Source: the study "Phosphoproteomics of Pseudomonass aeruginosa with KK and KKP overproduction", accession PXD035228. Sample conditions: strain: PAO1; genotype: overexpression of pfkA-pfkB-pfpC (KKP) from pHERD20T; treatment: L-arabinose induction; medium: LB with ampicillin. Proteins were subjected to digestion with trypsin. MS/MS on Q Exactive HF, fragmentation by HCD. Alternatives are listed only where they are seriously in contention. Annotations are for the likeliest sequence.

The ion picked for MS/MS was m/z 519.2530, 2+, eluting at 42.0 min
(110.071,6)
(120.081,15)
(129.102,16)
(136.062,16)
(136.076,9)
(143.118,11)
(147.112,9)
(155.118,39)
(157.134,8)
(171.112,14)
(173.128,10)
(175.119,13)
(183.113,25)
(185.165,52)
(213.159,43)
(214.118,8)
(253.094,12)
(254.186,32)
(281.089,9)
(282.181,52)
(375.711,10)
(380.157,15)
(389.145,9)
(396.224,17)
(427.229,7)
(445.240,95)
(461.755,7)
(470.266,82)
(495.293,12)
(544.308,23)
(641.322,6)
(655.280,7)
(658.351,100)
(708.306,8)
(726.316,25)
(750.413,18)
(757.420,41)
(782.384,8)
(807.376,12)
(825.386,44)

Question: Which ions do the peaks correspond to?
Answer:
129.10	y1-H2O
147.11	y1
183.11	b2-H3PO4
185.17	internal LV-CO
213.16	internal LV
214.12	y5-H2O^2+
253.09	a2
281.09	b2
282.18	b3-H3PO4
380.16	b3
396.22	b4-H3PO4
427.23	y5-H2O
445.24	y5
470.27	parent-H3PO4^2+
495.29	b5-H3PO4
544.31	y6
641.32	y7-NH3
658.35	y7
757.42	y8

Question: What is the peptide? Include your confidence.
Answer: S(+79.97)LVNVPGGSK
P(correct): 0.99

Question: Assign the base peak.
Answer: The ion observed at m/z 658.351 is y7. It represents the last 7 residues (NVPGGSK), charge 1+.

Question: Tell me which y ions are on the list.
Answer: y1, y5, y6, y7 and y8.

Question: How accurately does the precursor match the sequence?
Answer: Calculated m/z 519.2550 implies an error of -3.8 ppm.

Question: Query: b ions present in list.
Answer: b2 and b3.